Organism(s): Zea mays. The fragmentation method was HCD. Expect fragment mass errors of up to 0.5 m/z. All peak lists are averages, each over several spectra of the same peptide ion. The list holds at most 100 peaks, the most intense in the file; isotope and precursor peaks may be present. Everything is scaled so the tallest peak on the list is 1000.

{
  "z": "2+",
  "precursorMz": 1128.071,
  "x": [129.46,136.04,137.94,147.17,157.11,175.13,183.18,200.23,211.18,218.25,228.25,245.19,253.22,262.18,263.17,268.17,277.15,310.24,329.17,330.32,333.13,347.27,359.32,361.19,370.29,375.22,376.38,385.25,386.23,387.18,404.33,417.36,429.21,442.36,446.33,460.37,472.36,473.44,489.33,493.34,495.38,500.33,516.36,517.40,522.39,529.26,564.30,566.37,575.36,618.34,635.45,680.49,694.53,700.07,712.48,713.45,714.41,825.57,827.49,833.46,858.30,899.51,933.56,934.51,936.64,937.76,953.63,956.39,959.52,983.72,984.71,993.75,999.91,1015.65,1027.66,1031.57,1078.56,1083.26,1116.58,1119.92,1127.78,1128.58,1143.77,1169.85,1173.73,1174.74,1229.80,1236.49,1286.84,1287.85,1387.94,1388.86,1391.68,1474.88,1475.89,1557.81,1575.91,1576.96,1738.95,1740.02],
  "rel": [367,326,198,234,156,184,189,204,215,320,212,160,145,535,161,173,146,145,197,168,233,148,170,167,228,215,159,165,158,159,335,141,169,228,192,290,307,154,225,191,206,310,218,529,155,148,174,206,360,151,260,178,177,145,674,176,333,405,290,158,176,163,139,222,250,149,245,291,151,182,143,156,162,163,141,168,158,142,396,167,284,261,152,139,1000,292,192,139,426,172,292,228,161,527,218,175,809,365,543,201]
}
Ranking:
- AAFNLYTSTLGYQIHDIEAK | high
Mods: none; Formula: C103H155N25O32; Calculated mass: 2254.1270 Da; Bond coverage: 17 of 19
Annotation: imm(Y) 136.04; y1 147.17; y2-H2O 200.23; y2 218.25; a3 262.18; y3 347.27; b4 404.33; y4-H2O 442.36; y4 460.37; a5 489.33; b5-NH3 500.33; b5 517.40; y5 575.36; b6 680.49; y12++ or y6-H2O 694.53; y6 712.48; y6 iso1 713.45; y7 825.57; y8-NH3 936.64; y8-NH3 iso1 937.76; y8 953.63; y17++ 983.72; y9 1116.58; y10 1173.73; y10 iso1 1174.74; y11 1286.84; y11 iso1 1287.85; y12 1387.94; y12 iso1 1388.86; y13 1474.88; y13 iso1 1475.89; y14 1575.91; y14 iso1 1576.96; y15 1738.95; y15 iso1 1740.02